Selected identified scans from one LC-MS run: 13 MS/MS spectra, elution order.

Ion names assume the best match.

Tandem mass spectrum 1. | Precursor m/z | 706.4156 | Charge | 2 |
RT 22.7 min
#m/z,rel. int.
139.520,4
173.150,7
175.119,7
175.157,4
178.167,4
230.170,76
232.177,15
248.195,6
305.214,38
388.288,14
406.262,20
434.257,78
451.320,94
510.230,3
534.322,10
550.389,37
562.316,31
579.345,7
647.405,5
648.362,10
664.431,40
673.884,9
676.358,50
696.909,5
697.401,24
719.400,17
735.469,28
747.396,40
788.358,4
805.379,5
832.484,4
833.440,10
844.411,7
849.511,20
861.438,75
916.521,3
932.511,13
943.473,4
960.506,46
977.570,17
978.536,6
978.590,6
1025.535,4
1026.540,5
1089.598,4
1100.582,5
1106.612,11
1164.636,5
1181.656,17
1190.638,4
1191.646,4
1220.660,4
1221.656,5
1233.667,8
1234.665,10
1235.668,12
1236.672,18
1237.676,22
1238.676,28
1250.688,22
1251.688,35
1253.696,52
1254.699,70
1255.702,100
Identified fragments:
305.214,tag ion
406.262,a1
434.257,b1
451.320,y1
534.322,a2
550.389,y2
562.316,b2
647.405,y3-NH3
648.362,a3
664.431,y3
676.358,b3
696.909,p-H2O 2+
697.401,p-NH3 2+
719.400,a4
735.469,y4
747.396,b4
832.484,y5-NH3
833.440,a5
844.411,b5-NH3
849.511,y5
861.438,b5
932.511,a6
943.473,b6-NH3
960.506,b6
977.570,y6
Candidates, best first:
1) (+304.21)-EQNANVK(+304.21) isolated at M+1	high, 99%
Mods: a TMTpro tag on the N-terminus and a TMTpro tag on K7
Measured neutral mass: 1410.817 Da (M+1 peak)
Order not shown by the fragments: none

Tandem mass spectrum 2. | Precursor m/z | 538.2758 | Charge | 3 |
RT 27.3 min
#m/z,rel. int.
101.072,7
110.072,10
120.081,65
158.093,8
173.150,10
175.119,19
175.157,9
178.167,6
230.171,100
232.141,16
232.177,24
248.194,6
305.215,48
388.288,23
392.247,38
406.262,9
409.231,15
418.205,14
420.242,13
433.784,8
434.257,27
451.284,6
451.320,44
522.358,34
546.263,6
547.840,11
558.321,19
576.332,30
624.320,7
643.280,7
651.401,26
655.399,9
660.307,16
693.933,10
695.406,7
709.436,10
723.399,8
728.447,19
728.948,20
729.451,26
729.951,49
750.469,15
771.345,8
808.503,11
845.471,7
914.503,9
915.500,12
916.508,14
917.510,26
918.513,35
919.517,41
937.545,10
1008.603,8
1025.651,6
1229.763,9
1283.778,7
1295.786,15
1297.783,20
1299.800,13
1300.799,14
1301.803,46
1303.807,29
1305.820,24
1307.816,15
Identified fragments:
101.072,immonium Q
120.081,immonium F
158.093,y1-NH3
175.119,y1
232.141,y2
305.215,tag ion
392.247,b1
418.205,y4
546.263,y5
558.321,b3-H2O
576.332,b3
643.280,y6-NH3
660.307,y6
695.406,a4
723.399,b4
771.345,y7-NH3
Candidates, best first:
1) (+304.21)-SPSFTQNQGEGR isolated at M+1	high, 99%
Mods: a TMTpro tag on the N-terminus
Measured neutral mass: 1611.806 Da (M+1 peak)
Order not shown by the fragments: P2-S3, T5-Q6, G9-E10

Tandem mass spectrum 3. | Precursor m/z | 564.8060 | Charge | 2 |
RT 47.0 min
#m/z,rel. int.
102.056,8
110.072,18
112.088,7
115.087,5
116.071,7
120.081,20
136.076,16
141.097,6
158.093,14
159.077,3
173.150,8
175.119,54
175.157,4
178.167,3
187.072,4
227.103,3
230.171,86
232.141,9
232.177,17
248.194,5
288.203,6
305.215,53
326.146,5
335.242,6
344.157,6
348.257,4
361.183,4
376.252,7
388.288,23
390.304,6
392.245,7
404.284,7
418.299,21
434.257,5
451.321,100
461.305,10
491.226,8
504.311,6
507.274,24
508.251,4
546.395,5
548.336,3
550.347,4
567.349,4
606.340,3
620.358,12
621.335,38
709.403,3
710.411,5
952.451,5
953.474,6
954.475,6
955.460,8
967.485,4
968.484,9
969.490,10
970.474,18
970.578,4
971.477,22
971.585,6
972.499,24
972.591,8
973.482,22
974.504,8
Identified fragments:
102.056,immonium E
112.088,immonium R-NH3
120.081,immonium F
158.093,y1-NH3
175.119,y1
305.215,tag ion
344.157,y3-NH3
361.183,y3
392.245,b1
491.226,y4-NH3
507.274,b2
508.251,y4
620.358,b3
621.335,y5
Candidates, best first:
1) (+304.21)-SDIFGER isolated at M+1	high, 98%
Mods: a TMTpro tag on the N-terminus
Measured neutral mass: 1127.597 Da (M+1 peak)
Order not shown by the fragments: G5-E6

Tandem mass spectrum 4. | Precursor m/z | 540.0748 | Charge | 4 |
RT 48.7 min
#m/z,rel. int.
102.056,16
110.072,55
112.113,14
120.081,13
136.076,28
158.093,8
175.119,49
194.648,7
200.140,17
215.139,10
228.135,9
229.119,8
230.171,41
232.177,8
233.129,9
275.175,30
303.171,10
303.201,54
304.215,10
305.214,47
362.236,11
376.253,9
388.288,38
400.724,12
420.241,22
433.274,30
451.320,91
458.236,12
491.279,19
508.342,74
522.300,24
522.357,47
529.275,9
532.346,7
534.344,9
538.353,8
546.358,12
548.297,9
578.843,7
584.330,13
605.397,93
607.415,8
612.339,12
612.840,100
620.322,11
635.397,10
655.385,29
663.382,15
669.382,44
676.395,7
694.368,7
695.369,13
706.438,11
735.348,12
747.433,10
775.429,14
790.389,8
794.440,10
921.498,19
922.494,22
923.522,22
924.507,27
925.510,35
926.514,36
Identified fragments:
102.056,immonium E
303.201,y3 2+
305.214,tag ion
420.241,b1
451.320,y1
491.279,b2
508.342,y2
584.330,b5 2+
605.397,y3
612.840,b6 2+
620.322,b3
669.382,b7 2+
706.438,y4
735.348,b4
Candidates, best first:
1) (+304.21)-DAEDK(+304.21)GLITPGK(+304.21) isolated at M+1	high, 99%
Mods: a TMTpro tag on the N-terminus, a TMTpro tag on K5 and a TMTpro tag on K12
Measured neutral mass: 2156.270 Da (M+1 peak)
Order not shown by the fragments: none

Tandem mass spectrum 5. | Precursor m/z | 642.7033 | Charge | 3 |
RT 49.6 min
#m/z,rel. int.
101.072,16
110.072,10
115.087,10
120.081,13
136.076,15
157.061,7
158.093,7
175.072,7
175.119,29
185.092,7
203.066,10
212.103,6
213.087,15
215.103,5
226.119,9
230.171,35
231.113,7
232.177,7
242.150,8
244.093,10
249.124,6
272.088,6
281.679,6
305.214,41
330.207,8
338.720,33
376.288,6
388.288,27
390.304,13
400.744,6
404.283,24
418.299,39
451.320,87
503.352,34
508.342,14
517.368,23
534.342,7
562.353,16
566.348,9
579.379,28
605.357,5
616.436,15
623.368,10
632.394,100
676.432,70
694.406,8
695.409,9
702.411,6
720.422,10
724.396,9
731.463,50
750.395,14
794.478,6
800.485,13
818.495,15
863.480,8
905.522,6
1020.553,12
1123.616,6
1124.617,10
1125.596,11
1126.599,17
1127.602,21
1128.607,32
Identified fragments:
101.072,immonium Q
157.061,internal SS-H2O
175.072,internal SS
203.066,internal SD
215.103,internal VD
226.119,internal PQ
244.093,internal DQ
281.679,y2-NH3 2+
305.214,tag ion
330.207,y3-NH3 2+
338.720,y3 2+
390.304,a1
418.299,b1
451.320,y1
517.368,b2
562.353,y2-NH3
579.379,y2
632.394,b3
676.432,y3
731.463,b4
800.485,b5-H2O
818.495,b5
905.522,b6
1020.553,b7
Candidates, best first:
1) (+304.21)-IVDVSSDQTPQK(+304.21) isolated at M+1	fairly high, 90%
2) (+304.21)-IVDVSSDQ(+0.98)TPQK(+304.21)	very low, 10%
A deamidated peptide is hard to tell from a heavier isotope of the unmodified one.
Mods: a TMTpro tag on the N-terminus and a TMTpro tag on K12
Measured neutral mass: 1925.088 Da (M+1 peak)
Order not shown by the fragments: Q8-T9

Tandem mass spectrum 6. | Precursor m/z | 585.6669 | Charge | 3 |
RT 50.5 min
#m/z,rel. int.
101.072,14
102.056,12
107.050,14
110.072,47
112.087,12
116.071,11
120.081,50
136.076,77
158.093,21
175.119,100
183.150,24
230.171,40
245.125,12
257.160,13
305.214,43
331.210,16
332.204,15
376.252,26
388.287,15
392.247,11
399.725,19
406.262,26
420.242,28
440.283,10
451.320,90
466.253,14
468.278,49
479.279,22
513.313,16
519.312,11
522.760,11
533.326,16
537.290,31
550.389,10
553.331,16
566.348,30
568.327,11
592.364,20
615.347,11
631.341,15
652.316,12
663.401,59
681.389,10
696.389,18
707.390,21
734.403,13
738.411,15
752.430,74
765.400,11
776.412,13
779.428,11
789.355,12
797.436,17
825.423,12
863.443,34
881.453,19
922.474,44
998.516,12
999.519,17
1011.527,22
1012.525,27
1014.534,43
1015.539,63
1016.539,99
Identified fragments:
305.214,tag ion
332.204,y3 2+
392.247,b1
451.320,y1
479.279,b2
566.348,y2
592.364,b3
663.401,y3
707.390,b4
776.412,b5-H2O
863.443,b6-H2O
881.453,b6
Candidates, best first:
1) (+304.21)-SSLDSSPIPDK(+304.21) isolated at M+1	high, 99%
Mods: a TMTpro tag on the N-terminus and a TMTpro tag on K11
Measured neutral mass: 1753.979 Da (M+1 peak)
Order not shown by the fragments: P7-I8

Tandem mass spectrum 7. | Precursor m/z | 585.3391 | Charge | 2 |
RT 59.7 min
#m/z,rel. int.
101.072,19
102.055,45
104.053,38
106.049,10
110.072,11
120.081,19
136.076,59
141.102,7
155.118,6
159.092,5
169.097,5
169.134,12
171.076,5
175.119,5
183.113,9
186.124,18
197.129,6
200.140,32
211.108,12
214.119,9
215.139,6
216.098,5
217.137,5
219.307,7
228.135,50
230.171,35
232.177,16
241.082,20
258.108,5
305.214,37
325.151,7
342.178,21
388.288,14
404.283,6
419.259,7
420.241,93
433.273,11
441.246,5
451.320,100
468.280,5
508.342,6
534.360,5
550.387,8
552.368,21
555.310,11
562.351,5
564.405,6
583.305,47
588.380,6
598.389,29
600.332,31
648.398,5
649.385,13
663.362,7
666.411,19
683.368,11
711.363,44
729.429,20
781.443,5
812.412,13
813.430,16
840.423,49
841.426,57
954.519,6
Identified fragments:
104.053,immonium M
120.081,immonium F
200.140,a2
211.108,b2-NH3
228.135,b2
305.214,tag ion
325.151,b3-NH3
342.178,b3
441.246,b4
451.320,y1
598.389,y2
729.429,y3
Candidates, best first:
1) NLNVMFK(+304.21)	high, 98%
Mods: a TMTpro tag on K7
Measured neutral mass: 1168.664 Da
Order not shown by the fragments: N1-L2

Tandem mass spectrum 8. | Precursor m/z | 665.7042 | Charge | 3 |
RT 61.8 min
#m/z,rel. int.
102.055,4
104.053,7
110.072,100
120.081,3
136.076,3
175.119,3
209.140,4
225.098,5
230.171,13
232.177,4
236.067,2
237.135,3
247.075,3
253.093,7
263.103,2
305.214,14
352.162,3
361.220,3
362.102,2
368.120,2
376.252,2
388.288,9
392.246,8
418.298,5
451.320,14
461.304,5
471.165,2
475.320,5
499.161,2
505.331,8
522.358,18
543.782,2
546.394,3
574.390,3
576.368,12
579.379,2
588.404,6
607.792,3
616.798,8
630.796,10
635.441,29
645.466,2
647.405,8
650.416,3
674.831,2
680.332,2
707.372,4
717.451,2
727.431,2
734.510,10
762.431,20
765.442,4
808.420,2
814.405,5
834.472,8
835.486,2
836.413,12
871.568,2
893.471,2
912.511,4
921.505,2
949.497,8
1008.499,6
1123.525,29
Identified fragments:
104.053,immonium M
110.072,immonium H
209.140,internal HV-CO
225.098,internal DH-CO
237.135,internal HV
247.075,internal DM
253.093,internal DH
305.214,tag ion
352.162,internal DHV
362.102,internal DMD
368.120,internal DDH
392.246,b1
499.161,internal MDDH
505.331,b2
522.358,y2
546.394,internal LK(+304.21)
576.368,b3
630.796,b9 2+
635.441,y3
645.466,internal VLK(+304.21)
647.405,b4
680.332,b10 2+
734.510,y4
762.431,b5
871.568,y5
893.471,b6
1008.499,b7
1123.525,b8
Candidates, best first:
1) (+304.21)-SLAADMDDHVLK(+304.21)A isolated at M+1	high, 99%
Mods: a TMTpro tag on the N-terminus and a TMTpro tag on K12
Measured neutral mass: 1994.091 Da (M+1 peak)
Order not shown by the fragments: K12-A13

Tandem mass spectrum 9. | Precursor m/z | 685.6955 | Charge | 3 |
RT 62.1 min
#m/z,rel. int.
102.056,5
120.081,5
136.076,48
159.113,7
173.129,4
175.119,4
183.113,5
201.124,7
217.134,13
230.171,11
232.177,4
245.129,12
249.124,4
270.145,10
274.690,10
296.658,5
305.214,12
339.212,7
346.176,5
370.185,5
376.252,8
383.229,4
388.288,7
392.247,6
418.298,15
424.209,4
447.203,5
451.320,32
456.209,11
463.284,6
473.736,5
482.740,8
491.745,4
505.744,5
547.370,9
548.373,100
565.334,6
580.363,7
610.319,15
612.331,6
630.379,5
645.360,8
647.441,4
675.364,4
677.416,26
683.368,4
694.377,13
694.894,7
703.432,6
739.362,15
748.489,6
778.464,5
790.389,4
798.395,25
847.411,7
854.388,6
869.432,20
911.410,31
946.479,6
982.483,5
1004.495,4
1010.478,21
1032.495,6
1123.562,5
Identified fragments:
102.056,immonium E
120.081,immonium F
136.076,immonium Y
305.214,tag ion
339.212,y3 2+
346.176,internal PFT
392.247,b1
451.320,y1
580.363,y2
612.331,b3
677.416,y3
683.368,b4
778.464,y4
798.395,b5
869.432,b6
1004.495,a7
1032.495,b7
Candidates, best first:
1) (+304.21)-SYGADAYPFTPEK(+304.21) isolated at M+1	high, 99%
Mods: a TMTpro tag on the N-terminus and a TMTpro tag on K13
Measured neutral mass: 2054.065 Da (M+1 peak)
Order not shown by the fragments: Y2-G3, P8-F9

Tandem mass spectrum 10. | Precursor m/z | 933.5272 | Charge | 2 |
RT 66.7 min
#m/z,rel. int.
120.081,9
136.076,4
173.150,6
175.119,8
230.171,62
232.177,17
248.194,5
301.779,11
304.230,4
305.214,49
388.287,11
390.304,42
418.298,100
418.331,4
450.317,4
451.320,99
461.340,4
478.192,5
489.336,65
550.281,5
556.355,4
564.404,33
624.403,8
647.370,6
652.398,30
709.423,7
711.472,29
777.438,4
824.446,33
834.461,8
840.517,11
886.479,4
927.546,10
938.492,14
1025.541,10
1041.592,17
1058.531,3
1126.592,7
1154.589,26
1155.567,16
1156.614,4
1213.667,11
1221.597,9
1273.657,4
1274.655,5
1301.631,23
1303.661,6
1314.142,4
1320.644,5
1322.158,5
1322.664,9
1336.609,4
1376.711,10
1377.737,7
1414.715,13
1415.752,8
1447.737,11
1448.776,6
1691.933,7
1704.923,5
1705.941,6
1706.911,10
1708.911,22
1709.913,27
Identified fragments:
120.081,immonium F
136.076,immonium Y
305.214,tag ion
390.304,a1
418.298,b1
451.320,y1
461.340,a2
478.192,internal NSEF
489.336,b2
564.404,y2
624.403,a3
652.398,b3
709.423,b4
711.472,y3
824.446,b5
840.517,y4
927.546,y5
938.492,b6
1041.592,y6
1156.614,y7
1301.631,b9
1376.711,y9
1414.715,b10
1447.737,y10
Candidates, best first:
1) (+304.21)-LAYGDNSEFIK(+304.21) isolated at M+1	high, 99%
Mods: a TMTpro tag on the N-terminus and a TMTpro tag on K11
Measured neutral mass: 1865.040 Da (M+1 peak)
Order not shown by the fragments: none

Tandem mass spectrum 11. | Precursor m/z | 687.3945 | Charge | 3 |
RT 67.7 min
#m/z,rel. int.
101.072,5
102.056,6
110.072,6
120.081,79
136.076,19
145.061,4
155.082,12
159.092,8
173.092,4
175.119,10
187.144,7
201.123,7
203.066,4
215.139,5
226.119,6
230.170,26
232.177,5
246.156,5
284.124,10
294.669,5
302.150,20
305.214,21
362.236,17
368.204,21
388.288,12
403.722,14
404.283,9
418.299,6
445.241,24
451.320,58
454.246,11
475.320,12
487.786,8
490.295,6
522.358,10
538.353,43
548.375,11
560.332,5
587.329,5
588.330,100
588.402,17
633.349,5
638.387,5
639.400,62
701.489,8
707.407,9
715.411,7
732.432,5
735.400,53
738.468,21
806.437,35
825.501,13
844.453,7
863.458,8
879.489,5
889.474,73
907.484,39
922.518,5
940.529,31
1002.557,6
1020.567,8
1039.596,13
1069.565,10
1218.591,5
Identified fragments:
102.056,immonium E
120.081,immonium F
155.082,internal AT-H2O
173.092,internal AT
187.144,internal TI-CO
201.123,internal VT
203.066,internal N(+0.98)S
215.139,internal TI
305.214,tag ion
362.236,b1
451.320,y1
538.353,y2
560.332,a3
588.330,b3
639.400,y3
707.407,a4
735.400,b4
738.468,y4
806.437,b5
825.501,y5
879.489,a6
889.474,b6-H2O
907.484,b6
922.518,y6-H2O
940.529,y6
1002.557,b7-H2O
1020.567,b7
1039.596,y7
Candidates, best first:
1) (+304.21)-GPEFATIVN(+0.98)SVTSK(+304.21) isolated at M+1	fairly high, 90%
Mods: a TMTpro tag on the N-terminus, deamidation on N9 and a TMTpro tag on K14
Measured neutral mass: 2059.162 Da (M+1 peak)
Order not shown by the fragments: P2-E3

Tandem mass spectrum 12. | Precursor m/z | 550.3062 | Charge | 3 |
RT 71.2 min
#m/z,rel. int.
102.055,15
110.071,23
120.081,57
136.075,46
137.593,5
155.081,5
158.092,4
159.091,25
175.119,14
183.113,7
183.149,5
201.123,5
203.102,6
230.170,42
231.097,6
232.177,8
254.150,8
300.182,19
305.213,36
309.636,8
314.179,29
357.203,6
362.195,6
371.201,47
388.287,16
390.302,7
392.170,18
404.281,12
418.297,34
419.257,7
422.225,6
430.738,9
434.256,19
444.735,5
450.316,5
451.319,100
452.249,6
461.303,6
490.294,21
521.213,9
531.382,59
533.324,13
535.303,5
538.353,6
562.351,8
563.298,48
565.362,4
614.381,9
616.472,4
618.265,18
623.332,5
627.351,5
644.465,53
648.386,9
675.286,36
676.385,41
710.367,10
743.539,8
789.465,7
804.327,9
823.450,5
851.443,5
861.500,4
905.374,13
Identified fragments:
102.055,immonium E
158.092,y1-NH3
175.119,y1
305.213,tag ion
309.636,y5 2+
390.302,a1
392.170,y3
418.297,b1
521.213,y4
531.382,b2
616.472,a3
618.265,y5
644.465,b3
675.286,y6
743.539,b4
804.327,y7
905.374,y8
Candidates, best first:
1) (+304.21)-LLLVTEGPEGC(+57.02)R isolated at M+1	high, 99%
Mods: a TMTpro tag on the N-terminus and carbamidomethylation on C11
Measured neutral mass: 1647.897 Da (M+1 peak)
Order not shown by the fragments: G10-C11

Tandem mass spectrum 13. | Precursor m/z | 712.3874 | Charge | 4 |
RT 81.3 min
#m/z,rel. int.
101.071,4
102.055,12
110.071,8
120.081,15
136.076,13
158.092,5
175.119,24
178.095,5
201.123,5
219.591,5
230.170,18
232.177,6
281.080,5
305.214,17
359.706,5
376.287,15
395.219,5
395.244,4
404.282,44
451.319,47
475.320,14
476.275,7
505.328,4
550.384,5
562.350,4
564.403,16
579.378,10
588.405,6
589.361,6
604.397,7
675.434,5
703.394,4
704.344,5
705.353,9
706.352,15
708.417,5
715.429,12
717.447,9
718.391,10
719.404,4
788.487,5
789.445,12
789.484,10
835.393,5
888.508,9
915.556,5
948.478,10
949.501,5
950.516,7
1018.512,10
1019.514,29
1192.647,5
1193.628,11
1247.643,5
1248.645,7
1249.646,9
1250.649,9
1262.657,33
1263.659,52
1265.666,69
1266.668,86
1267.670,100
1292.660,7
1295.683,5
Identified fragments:
101.071,immonium Q
102.055,immonium E
136.076,immonium Y
305.214,tag ion
451.319,y1
476.275,b2
562.350,y2-NH3
579.378,y2
589.361,b3
708.417,y3
789.445,b5
888.508,b6
Candidates, best first:
1) (+304.21)-NGLEAVIESDLQGLTEYEQK(+304.21) isolated at M+2	fairly high, 90%
Mods: a TMTpro tag on the N-terminus and a TMTpro tag on K20
Measured neutral mass: 2845.520 Da (M+2 peak)
Order not shown by the fragments: N1-G2, E4-A5, I7-Y17

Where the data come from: The biological source of the sample is Arabidopsis thaliana. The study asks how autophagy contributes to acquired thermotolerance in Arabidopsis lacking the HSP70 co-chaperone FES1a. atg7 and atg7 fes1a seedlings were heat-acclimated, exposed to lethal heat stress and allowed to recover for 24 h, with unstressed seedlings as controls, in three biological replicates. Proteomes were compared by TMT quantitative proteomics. Sample conditions: material: seedlings; medium: MS solid medium. Digestion enzyme: trypsin. Instrument: Q Exactive HF; fragmentation: HCD.